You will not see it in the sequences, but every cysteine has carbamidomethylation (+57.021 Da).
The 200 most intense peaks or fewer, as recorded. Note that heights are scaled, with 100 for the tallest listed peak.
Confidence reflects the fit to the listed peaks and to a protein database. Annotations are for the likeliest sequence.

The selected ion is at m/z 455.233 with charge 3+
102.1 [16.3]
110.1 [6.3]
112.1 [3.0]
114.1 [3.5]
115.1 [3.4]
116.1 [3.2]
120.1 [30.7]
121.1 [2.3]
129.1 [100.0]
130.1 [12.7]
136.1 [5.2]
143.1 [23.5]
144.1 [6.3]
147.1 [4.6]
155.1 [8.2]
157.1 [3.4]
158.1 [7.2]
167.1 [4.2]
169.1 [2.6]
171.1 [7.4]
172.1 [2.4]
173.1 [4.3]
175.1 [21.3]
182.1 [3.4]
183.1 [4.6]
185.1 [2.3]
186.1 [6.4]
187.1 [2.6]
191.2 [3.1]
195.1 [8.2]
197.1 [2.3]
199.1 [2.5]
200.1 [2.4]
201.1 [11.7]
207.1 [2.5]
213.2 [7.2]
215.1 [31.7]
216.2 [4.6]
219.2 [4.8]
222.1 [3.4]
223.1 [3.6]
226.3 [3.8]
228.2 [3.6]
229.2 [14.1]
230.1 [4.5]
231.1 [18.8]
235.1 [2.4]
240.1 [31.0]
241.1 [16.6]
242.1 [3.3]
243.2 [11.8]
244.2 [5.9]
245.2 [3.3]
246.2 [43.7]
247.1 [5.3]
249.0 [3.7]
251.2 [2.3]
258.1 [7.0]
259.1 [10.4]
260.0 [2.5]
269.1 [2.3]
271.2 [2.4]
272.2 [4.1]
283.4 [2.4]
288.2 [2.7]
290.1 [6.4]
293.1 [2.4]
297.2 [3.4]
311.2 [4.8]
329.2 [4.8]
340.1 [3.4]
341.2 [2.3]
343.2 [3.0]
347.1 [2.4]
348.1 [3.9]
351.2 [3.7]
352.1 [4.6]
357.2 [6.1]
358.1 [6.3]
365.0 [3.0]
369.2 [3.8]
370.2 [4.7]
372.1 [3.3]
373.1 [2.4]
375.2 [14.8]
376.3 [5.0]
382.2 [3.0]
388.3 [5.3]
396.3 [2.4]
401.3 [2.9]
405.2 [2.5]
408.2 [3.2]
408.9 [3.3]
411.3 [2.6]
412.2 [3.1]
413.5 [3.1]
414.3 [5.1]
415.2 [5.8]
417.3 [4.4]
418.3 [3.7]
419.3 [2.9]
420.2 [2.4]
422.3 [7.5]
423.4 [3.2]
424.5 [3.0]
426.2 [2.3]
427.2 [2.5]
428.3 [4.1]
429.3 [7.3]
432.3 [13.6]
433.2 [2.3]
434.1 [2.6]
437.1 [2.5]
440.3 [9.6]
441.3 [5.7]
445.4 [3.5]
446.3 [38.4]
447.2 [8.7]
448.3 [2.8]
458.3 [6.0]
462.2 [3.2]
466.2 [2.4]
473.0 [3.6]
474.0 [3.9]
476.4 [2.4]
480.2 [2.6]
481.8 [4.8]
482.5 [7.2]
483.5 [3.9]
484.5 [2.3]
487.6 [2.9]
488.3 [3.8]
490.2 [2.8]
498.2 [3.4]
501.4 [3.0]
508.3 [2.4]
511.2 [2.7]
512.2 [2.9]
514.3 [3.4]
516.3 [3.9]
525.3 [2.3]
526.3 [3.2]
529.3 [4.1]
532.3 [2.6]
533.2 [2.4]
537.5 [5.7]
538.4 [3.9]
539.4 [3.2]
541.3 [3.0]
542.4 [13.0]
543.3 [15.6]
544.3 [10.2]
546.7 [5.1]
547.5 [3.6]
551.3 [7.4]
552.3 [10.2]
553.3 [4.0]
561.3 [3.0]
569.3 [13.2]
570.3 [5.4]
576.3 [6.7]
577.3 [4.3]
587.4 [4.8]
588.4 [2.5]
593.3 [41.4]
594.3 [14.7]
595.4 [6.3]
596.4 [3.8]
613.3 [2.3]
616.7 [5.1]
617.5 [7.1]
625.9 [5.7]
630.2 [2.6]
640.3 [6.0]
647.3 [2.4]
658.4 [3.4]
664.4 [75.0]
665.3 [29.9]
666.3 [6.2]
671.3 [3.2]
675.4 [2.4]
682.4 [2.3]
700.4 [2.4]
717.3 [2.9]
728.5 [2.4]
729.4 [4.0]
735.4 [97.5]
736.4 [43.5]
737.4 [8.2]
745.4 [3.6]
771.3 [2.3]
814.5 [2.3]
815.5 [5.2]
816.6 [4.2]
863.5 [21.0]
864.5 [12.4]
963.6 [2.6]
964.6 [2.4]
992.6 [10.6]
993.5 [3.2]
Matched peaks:
m/z 175.1: y1
m/z 246.2: y2
m/z 375.2: y3
m/z 446.3: y4
m/z 593.3: y5
m/z 664.4: y6
m/z 735.4: y7
m/z 863.5: y8
m/z 432.3: y8²⁺
m/z 992.6: y9
m/z 243.2: b2
m/z 700.4: b6
m/z 229.2: y2-NH3
m/z 552.3: y10-H2O²⁺
m/z 215.1: a2
m/z 120.1: Imm-F
m/z 376.3: y3 isotope
m/z 447.2: y4 isotope
m/z 594.3: y5 isotope
m/z 665.3: y6 isotope
m/z 736.4: y7 isotope
m/z 864.5: y8 isotope
m/z 993.5: y9 isotope
Candidate: IEEEKAAFAEAR, tentative; alternatively LEEEKAAFAEAR, tentative
The I/L forms fit the peaks equally well.

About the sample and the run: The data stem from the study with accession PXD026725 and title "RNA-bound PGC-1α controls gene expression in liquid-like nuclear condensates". The material is from Mus musculus. The study asks how the C-terminal domain of the transcriptional coactivator PGC-1α binds RNA and assembles protein complexes in muscle cells. Recombinant His-tagged PGC-1α CTD was used to pull down interacting proteins from C2C12 myotube nuclear extracts, with or without RNase treatment, against no-bait controls; TMT proteomics was also performed. The digestion used trypsin. The fragment scans are low resolution (about ±0.5 m/z).